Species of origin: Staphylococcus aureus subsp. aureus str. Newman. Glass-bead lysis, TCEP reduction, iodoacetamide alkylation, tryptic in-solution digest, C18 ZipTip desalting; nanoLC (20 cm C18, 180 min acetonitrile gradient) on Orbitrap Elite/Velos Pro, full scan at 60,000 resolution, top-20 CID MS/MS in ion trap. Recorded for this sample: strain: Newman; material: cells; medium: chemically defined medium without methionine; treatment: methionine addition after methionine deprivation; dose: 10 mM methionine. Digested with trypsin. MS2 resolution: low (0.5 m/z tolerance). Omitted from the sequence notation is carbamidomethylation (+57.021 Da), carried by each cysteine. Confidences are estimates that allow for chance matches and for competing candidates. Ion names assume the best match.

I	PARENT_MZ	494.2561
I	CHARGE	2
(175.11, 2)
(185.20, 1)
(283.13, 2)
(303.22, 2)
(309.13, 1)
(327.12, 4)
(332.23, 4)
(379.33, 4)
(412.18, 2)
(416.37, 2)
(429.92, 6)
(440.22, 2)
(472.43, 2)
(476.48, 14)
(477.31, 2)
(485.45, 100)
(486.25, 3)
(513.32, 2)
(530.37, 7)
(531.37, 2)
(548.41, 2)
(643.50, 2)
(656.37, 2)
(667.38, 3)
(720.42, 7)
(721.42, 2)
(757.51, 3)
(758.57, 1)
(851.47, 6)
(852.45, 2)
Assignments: 185.20 (y1 +R[Label:13C(6)15N(4)]); 332.23 (y2 +F); 720.42 (y6); 851.47 (y7 +M); 656.37 (b6); 327.12 (a3); 485.45 (precursor-H2O²⁺); 721.42 (y6 isotope); 852.45 (y7 isotope)
Rank 1: K[Label:13C(6)15N(2)]MSTAEFR[Label:13C(6)15N(4)], weak